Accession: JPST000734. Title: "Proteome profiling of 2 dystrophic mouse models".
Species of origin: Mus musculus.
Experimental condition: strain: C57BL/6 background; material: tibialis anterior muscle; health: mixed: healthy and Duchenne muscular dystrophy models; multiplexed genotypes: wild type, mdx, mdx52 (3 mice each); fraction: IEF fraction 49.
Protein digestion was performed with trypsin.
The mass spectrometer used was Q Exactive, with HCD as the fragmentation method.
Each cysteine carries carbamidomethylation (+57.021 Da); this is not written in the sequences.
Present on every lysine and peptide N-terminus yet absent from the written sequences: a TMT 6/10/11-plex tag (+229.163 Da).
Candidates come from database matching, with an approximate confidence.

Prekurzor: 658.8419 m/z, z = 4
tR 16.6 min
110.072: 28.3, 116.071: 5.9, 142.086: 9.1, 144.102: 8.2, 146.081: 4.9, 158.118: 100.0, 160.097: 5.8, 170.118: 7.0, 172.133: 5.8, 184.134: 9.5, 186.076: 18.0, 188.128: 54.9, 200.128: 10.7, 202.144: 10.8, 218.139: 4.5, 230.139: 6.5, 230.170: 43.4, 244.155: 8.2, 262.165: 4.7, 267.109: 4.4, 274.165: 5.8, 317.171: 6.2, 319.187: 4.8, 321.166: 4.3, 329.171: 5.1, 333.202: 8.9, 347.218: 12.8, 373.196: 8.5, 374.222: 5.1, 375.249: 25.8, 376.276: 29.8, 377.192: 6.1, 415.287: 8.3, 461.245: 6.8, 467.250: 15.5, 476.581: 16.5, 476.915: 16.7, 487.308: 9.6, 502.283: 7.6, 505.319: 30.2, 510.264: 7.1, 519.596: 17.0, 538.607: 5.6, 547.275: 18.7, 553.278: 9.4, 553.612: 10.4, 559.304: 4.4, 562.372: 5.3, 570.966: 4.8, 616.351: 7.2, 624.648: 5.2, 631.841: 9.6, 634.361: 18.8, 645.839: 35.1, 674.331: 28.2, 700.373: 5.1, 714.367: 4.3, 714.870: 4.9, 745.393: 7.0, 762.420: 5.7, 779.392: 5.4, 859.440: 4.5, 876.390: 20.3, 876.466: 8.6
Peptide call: GSQGDSDGKHETVNQEEK
Confidence in the match: very strong, 99%
Competing matches: -
Mods: only the fixed ones; Calculated mass: 2631.3345 Da; Precursor mass error: +1.5 ppm; Explained intensity: 46%; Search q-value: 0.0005; Organism: Mus musculus; Residues the ladder does not order: G1-S2, S6-D7, G8-K9
Assigned peaks: 230.170 [intact tag] | 645.839 [b9^2+] | 505.319 [y2] | 376.276 [y1] | 110.072 [imm. H] | 674.331 [b5] | 876.390 [b7] | 634.361 [y3] | 519.596 [b11^3+] | 476.915 [b10^3+ iso1] | 476.581 [b10^3+] | 553.612 [b12^3+ iso1] | 487.308 [y2-H2O] | 553.278 [b12^3+] | 876.466 [y5] | 244.155 [y2-H2O^2+] | 502.283 [b3] | 616.351 [y3-H2O] | 745.393 [y4-NH3] | 762.420 [y4] | 374.222 [b2] | 714.870 [b10^2+ iso1] | 859.440 [y5-NH3] | 559.304 [b4] | 714.367 [b10^2+]